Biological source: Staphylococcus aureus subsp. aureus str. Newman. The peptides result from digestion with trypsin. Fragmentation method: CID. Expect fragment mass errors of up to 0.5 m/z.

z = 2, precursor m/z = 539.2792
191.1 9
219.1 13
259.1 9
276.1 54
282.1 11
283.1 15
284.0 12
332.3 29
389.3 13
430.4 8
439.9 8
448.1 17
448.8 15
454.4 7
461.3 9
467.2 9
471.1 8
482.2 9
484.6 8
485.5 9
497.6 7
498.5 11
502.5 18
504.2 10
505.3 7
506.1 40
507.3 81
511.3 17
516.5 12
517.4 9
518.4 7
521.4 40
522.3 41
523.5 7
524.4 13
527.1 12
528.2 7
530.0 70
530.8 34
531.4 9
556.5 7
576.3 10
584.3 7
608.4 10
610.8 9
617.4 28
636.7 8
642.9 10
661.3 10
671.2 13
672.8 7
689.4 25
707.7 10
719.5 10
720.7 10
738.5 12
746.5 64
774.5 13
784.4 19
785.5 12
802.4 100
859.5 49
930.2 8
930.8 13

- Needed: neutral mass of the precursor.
  1076.544 Da [(m/z − 1.00728) × 2].

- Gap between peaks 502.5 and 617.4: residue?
  The gap amounts to 114.9; the matching residue is aspartate (D) at residue mass 115.0.

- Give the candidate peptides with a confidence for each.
  - M[Oxidation]ALEDLIKE, probability 0.99

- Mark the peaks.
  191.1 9 a2
219.1 13 b2
259.1 9 y2-NH3
276.1 54 y2
282.1 11 unknown
283.1 15 unknown
284.0 12 unknown
332.3 29 b3
389.3 13 y3
430.4 8 y7 2+
439.9 8 unknown
448.1 17 unknown
448.8 15 unknown
454.4 7 unknown
461.3 9 b4
467.2 9 unknown
471.1 8 unknown
482.2 9 unknown
484.6 8 unknown
485.5 9 unknown
497.6 7 unknown
498.5 11 unknown
502.5 18 y4
504.2 10 unknown
505.3 7 unknown
506.1 40 unknown
507.3 81 unknown
511.3 17 unknown
516.5 12 unknown
517.4 9 unknown
518.4 7 unknown
521.4 40 unknown
522.3 41 unknown
523.5 7 unknown
524.4 13 unknown
527.1 12 unknown
528.2 7 unknown
530.0 70 precursor-H2O 2+
530.8 34 unknown
531.4 9 unknown
556.5 7 unknown
576.3 10 b5
584.3 7 unknown
608.4 10 unknown
610.8 9 unknown
617.4 28 y5
636.7 8 unknown
642.9 10 unknown
661.3 10 unknown
671.2 13 unknown
672.8 7 unknown
689.4 25 b6
707.7 10 unknown
719.5 10 unknown
720.7 10 unknown
738.5 12 unknown
746.5 64 y6
774.5 13 a7
784.4 19 b7-H2O
785.5 12 b7-H2O isotope
802.4 100 b7
859.5 49 y7
930.2 8 unknown
930.8 13 unknown

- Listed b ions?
  b2, b3, b4, b5, b6 and b7.